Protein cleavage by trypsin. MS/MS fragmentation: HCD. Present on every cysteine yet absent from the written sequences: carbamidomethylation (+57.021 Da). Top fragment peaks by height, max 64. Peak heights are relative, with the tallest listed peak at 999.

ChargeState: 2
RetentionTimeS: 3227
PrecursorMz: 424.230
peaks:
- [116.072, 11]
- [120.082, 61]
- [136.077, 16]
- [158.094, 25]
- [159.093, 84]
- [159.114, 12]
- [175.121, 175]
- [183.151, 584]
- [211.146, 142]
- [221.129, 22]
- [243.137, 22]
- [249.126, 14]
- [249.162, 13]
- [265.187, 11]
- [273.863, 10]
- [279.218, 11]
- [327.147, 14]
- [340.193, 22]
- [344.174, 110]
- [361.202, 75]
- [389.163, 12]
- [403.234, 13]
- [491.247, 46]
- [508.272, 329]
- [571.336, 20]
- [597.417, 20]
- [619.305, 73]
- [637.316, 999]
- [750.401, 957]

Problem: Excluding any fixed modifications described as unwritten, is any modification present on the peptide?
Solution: No, none.

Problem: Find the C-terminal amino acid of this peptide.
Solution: Arginine, i.e. R.

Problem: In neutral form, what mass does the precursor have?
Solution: The neutral mass is 846.445 Da, from (m/z − 1.00728) × 2.

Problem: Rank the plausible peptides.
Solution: PLEFWR, probability 0.99

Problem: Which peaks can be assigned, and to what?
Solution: 175.121 y1, 361.202 y2, 508.272 y3, 637.316 y4, 750.401 y5, 211.146 b2, 340.193 b3, 158.094 y1-NH3, 344.174 y2-NH3, 491.247 y3-NH3, 619.305 y4-H2O, 183.151 a2, 243.137 int. LE, 120.082 imm F, 159.093 imm W

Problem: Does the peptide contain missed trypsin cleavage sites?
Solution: Missed cleavages: none.

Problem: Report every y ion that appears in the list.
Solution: y1, y2, y3, y4 and y5.

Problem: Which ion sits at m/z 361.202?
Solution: Ion: y2. m/z: 361.202. Corresponds to the last 2 residues (WR), charge 1+.

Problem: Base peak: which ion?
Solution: The peak at m/z 637.316 comes from y4, that is, the last 4 residues (EFWR), charge 1+.